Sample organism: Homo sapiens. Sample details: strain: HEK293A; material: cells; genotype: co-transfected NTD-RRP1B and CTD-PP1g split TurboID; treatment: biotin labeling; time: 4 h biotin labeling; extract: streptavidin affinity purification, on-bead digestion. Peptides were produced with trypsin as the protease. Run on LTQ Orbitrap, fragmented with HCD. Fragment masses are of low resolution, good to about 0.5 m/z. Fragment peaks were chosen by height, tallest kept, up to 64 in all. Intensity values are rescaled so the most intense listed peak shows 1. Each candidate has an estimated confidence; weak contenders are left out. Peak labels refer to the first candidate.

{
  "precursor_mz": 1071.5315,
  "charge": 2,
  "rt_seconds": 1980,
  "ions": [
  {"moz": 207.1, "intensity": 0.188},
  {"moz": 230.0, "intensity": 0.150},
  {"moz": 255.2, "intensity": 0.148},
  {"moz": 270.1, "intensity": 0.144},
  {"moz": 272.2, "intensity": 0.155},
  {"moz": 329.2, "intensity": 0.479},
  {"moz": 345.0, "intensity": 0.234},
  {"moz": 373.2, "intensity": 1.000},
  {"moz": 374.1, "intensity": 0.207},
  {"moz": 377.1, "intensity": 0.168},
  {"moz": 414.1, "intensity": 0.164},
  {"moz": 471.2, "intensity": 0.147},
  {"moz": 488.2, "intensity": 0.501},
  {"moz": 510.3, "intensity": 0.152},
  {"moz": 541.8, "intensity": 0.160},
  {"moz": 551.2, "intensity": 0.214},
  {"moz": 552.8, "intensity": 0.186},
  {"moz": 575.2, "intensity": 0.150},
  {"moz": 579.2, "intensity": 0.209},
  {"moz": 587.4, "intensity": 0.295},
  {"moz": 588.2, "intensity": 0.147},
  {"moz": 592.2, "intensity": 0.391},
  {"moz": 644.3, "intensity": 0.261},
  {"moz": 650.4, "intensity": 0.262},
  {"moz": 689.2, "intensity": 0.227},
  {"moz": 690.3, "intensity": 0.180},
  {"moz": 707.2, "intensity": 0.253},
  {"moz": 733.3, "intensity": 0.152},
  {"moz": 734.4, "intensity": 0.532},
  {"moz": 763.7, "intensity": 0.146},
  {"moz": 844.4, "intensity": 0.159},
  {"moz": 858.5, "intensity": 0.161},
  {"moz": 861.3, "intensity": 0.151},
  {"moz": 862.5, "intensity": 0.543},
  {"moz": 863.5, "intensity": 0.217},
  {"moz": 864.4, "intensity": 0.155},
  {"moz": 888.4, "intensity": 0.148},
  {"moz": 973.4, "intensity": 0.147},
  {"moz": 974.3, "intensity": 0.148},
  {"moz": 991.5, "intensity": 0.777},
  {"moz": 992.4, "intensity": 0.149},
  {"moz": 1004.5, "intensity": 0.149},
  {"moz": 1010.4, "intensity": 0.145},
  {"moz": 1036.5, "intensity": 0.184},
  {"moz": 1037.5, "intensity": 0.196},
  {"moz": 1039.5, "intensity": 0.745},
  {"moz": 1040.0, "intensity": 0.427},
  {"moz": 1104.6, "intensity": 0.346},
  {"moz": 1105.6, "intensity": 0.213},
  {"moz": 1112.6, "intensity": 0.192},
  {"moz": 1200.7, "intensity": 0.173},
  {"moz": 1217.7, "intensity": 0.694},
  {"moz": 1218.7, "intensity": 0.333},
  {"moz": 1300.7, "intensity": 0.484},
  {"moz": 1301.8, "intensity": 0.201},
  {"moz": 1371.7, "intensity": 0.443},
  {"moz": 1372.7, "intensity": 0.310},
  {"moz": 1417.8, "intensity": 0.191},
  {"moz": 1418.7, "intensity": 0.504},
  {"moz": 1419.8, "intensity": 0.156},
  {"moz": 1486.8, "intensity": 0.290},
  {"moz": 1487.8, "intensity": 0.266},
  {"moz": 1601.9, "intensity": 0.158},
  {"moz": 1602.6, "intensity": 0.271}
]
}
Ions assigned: 272.2 [y2], 373.2 [y3], 488.2 [y4], 587.4 [y5], 734.4 [y6], 862.5 [y7], 991.5 [y8], 1104.6 [y9], 552.8 [y9 2+], 1217.7 [y10], 592.2 [b5], 707.2 [b6], 255.2 [y2-NH3], 471.2 [y4-NH3], 844.4 [y7-H2O], 973.4 [y8-H2O], 1200.7 [y10-NH3], 1417.8 [y12-H2O], 1418.7 [y12-NH3], 575.2 [b5-NH3], 689.2 [b6-H2O], 1010.4 [a9], 374.1 [y3 iso1], 588.2 [y5 iso1], 863.5 [y7 iso1], 992.4 [y8 iso1], 1105.6 [y9 iso1], 1218.7 [y10 iso1], 1419.8 [y12-NH3 iso1]
Possible sequences:
1. KSFNDDAM(ox)LIEKFVDTPR | 99%
Mods: oxidation on M8
Chemical formula: C94H148N24O31S
Calculated monoisotopic mass: 2141.0463 Da
Bonds covered: 11 of 17
Organism: Homo sapiens